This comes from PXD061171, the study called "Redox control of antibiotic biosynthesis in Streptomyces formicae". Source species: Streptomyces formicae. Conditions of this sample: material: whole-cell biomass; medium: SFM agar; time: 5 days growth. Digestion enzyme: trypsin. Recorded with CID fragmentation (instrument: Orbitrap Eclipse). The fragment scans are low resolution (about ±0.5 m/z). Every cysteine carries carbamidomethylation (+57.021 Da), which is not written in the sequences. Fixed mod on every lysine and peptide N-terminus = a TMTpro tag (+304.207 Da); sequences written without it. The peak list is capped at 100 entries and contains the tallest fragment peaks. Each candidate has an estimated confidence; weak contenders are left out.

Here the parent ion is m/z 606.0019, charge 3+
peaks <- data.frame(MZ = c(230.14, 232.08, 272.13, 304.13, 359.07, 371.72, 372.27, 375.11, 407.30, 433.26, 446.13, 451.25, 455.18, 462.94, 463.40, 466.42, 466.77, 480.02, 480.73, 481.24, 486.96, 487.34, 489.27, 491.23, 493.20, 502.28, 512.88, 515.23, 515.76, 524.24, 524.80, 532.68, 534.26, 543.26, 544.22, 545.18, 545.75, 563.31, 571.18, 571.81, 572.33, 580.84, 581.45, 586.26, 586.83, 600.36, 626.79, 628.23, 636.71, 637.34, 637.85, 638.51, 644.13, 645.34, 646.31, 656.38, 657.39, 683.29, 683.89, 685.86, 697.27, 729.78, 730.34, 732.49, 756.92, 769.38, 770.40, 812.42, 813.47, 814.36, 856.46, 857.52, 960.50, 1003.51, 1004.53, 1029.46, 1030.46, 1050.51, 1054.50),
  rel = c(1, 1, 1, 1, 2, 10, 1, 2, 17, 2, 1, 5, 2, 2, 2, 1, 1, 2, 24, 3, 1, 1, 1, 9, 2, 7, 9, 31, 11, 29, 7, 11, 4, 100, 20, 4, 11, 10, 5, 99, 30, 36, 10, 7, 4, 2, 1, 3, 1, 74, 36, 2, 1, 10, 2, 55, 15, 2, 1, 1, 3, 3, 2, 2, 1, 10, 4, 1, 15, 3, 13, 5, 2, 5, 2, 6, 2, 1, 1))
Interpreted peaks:
  543.26 y5
  656.38 y6 +L
  769.38 y7 +L
  856.46 y8 +S
  1003.51 y9 +F
  586.26 y11++ +PA
  645.34 b4
  371.72 b5++ +P
  813.47 b6 +A
  407.30 b6++
  960.50 b7 +F
  480.73 b7++
  524.24 b8++ +S
  580.84 b9++ +L
  637.34 b10++ +L
  683.29 y13-H2O++
  1029.46 b8-H2O
  515.23 b8-H2O++
  571.81 b9-H2O++
  544.22 y5 M+1
  646.31 b4 M+1
  657.39 y6 M+1
  770.40 y7 M+1
  814.36 b6 M+1
  857.52 y8 M+1
  1004.53 y9 M+1
  1030.46 b8-H2O M+1
Top candidate: GAPDPAFSLLPAAER, probability 0.99
Mods: only the fixed ones | Elemental formula: C76[13C]7H131N19[15N]2O24 | Monoisotopic mass: 1814.9851 Da | Mass error: -0.7 ppm | From protein: Phosphoglycerate kinase (pgk, A0A291Q5S5) | Taxon: Streptomyces formicae | Observed mass: 1814.984 Da